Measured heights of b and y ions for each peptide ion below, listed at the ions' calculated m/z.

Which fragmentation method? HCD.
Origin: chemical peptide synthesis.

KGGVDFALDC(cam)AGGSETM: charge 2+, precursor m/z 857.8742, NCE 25
150.0583=220 [y1] / 251.1060=1000 [y2] / 342.2136=140 [b4] /
380.1486=60 [y3] / 457.2405=170 [b5] / 467.1806=50 [y4] /
524.2021=40 [y5] / 532.2475=40 [b10^2+] / 567.7661=100 [b11^2+] /
581.2236=230 [y6] / 596.2768=50 [b12^2+] / 604.3090=310 [b6] /
624.7875=110 [b13^2+] / 652.2607=170 [y7] / 668.3035=160 [b14^2+] /
675.3461=410 [b7] / 732.8248=290 [b15^2+] / 783.3486=580 [b16^2+] /
788.4301=690 [b8] / 812.2913=90 [y8] / 903.4570=360 [b9] /
927.3182=170 [y9] / 1040.4023=120 [y10] / 1063.4877=240 [b10] /
1111.4395=60 [y11] / 1134.5248=680 [b11] / 1191.5463=210 [b12] /
1248.5677=230 [b13] / 1258.5078=40 [y12] / 1335.5997=190 [b14] /
1464.6423=220 [b15]

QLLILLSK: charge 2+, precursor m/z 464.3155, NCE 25
147.1128=90 [y1] / 234.1448=310 [y2] / 242.1499=140 [b2] /
287.2021=30 [y5^2+] / 343.7442=140 [y6^2+] / 347.2289=300 [y3] /
355.2340=50 [b3] / 460.3130=1000 [y4] / 468.3181=10 [b4] /
573.3970=480 [y5] / 686.4811=590 [y6] / 799.5651=60 [y7]

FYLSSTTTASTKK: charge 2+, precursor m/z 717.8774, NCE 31
147.1128=50 [y1] / 275.2078=40 [y2] / 311.1390=1000 [b2] /
376.2554=50 [y3] / 424.2231=130 [b3] / 462.7535=30 [y9^2+] /
463.2875=90 [y4] / 506.2695=90 [y10^2+] / 511.2551=60 [b4] /
534.3246=60 [y5] / 562.8115=260 [y11^2+] / 635.3723=90 [y6] /
644.3432=110 [y12^2+] / 736.4199=140 [y7] / 837.4677=180 [y8] /
924.4996=340 [y9] / 1011.5317=910 [y10] / 1124.6157=690 [y11] /
1287.6791=50 [y12]

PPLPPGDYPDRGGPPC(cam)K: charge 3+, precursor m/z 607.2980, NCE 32
147.1128=80 [y1] / 195.1128=70 [b2] / 307.1435=30 [y2] /
308.1969=180 [b3] / 386.2001=50 [y7^2+] / 404.1962=30 [y3] /
405.2496=40 [b4] / 492.2400=40 [y9^2+] / 501.2490=40 [y4] /
573.7717=280 [y10^2+] / 615.2919=40 [y6] / 659.7959=30 [y12^2+] /
660.3226=340 [b13^2+] / 674.3508=210 [b7] / 708.3223=270 [y13^2+] /
756.8486=1000 [y14^2+] / 771.3930=30 [y7] / 813.3907=40 [y15^2+] /
837.3907=110 [b16^2+] / 861.9171=50 [y16^2+] / 886.4200=20 [y8] /
983.4727=60 [y9] / 1049.4939=20 [b10] / 1146.5360=40 [y10] /
1415.6372=30 [y13]

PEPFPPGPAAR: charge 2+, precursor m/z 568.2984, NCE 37
175.1190=50 [y1] / 227.1026=280 [b2] / 284.6637=240 [y6^2+] /
324.1554=70 [b3] / 333.1901=1000 [y7^2+] / 414.2459=40 [y4] /
471.2674=100 [y5] / 568.3202=510 [y6] / 665.3729=750 [y7] /
812.4413=90 [y8] / 909.4941=460 [y9]